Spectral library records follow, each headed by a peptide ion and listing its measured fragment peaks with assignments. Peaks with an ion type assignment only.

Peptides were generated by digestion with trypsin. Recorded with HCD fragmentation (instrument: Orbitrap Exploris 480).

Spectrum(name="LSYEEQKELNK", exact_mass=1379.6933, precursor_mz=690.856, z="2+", peak_list=[(129.102, 55, "y1-H2O"), (130.086, 17, "y1-NH3"), (136.076, 97, "imm. Y"), (147.113, 39, "y1"), (173.128, 29, "a2"), (201.123, 34, "b2"), (223.107, 17, "int. SY-CO"), (244.129, 11, "y2-NH3"), (251.102, 9, "int. SY"), (261.155, 41, "y2"), (265.118, 11, "int. YE-CO"), (293.113, 18, "int. YE"), (346.176, 23, "b3-H2O"), (364.186, 6, "b3"), (374.240, 19, "y3"), (380.145, 8, "int. SYE"), (422.155, 6, "int. YEE"), (465.234, 6, "a4"), (493.228, 8, "b4"), (500.258, 8, "y8-H2O^2"), (503.283, 20, "y4"), (509.263, 14, "y8^2"), (582.285, 8, "y9-NH3^2"), (590.795, 98, "y9^2"), (622.271, 6, "b5"), (625.306, 10, "y10-H2O^2"), (625.803, 11, "y10-NH3^2"), (631.378, 23, "y5"), (634.311, 100, "y10^2"), (681.848, 32, "prec-H2O^2"), (742.409, 12, "y6-NH3"), (750.323, 7, "b6"), (759.435, 26, "y6"), (870.467, 11, "y7-H2O"), (871.453, 12, "y7-NH3"), (878.431, 6, "b7"), (888.478, 54, "y7"), (989.457, 6, "b8-H2O"), (999.509, 10, "y8-H2O"), (1000.501, 11, "y8-NH3"), (1007.468, 27, "b8"), (1017.520, 56, "y8"), (1120.551, 20, "b9"), (1163.566, 7, "y9-NH3"), (1180.585, 41, "y9"), (1234.594, 12, "b10"), (1235.588, 13, "b10 isotope"), (1250.597, 6, "y10-NH3"), (1267.614, 21, "y10")])
Estimated confidence: 99%

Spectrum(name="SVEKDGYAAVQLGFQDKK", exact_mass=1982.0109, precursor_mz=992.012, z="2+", peak_list=[(129.102, 98, "y1-H2O"), (147.112, 18, "y1"), (159.113, 38, "a2"), (187.108, 37, "b2"), (240.134, 65, "int. EK-H2O"), (244.129, 12, "int. KD"), (258.145, 24, "int. EK"), (275.207, 81, "y2"), (316.151, 18, "b3"), (373.171, 12, "int. EKD"), (390.240, 20, "y3"), (444.251, 15, "b4"), (518.298, 17, "y4"), (559.271, 76, "b5"), (616.292, 15, "b6"), (665.366, 12, "y5"), (722.383, 63, "y6"), (751.359, 15, "a7"), (779.358, 35, "b7"), (834.437, 66, "y15^2"), (835.461, 67, "y7"), (850.396, 26, "b8"), (889.955, 12, "y16-H2O^2"), (890.457, 17, "y16-NH3^2"), (898.964, 44, "y16^2"), (899.462, 66, "y16^2 isotope"), (921.432, 28, "b9"), (946.504, 31, "y8-NH3"), (963.527, 57, "y8"), (983.003, 55, "prec-H2O^2"), (983.506, 100, "prec-NH3^2"), (1020.496, 41, "b10"), (1062.594, 49, "y9"), (1133.628, 59, "y10"), (1148.552, 20, "b11"), (1204.670, 73, "y11"), (1261.641, 24, "b12"), (1367.731, 21, "y12"), (1424.757, 69, "y13"), (1425.754, 69, "y13 isotope"), (1539.774, 66, "y14"), (1540.779, 70, "y14 isotope"), (1708.828, 33, "b16"), (1709.820, 40, "b16 isotope")])
Estimated confidence: 99%

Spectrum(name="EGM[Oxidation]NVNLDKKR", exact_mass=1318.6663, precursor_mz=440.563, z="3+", peak_list=[(102.055, 35, "a1"), (159.077, 11, "a2"), (169.061, 19, "b2-H2O"), (175.119, 35, "y1"), (186.123, 25, "int. NV-CO"), (207.645, 21, "y3-NH3^2"), (214.119, 16, "int. NV"), (216.158, 40, "y3^2"), (273.671, 19, "y4^2"), (303.214, 22, "y2"), (316.097, 60, "b3-H2O"), (330.215, 17, "y5^2"), (378.724, 26, "y6-NH3^2"), (387.235, 100, "y6^2"), (430.143, 14, "b4-H2O"), (431.309, 17, "y3"), (434.890, 15, "prec-NH3^3"), (436.770, 57, "y7^2"), (485.278, 33, "y8-NH3^2"), (493.793, 62, "y8^2"), (535.314, 12, "y9-CH4SO^2"), (546.335, 29, "y4"), (567.312, 15, "y9^2"), (595.823, 15, "y10^2"), (659.422, 23, "y5"), (773.463, 24, "y6")])
Estimated confidence: 99%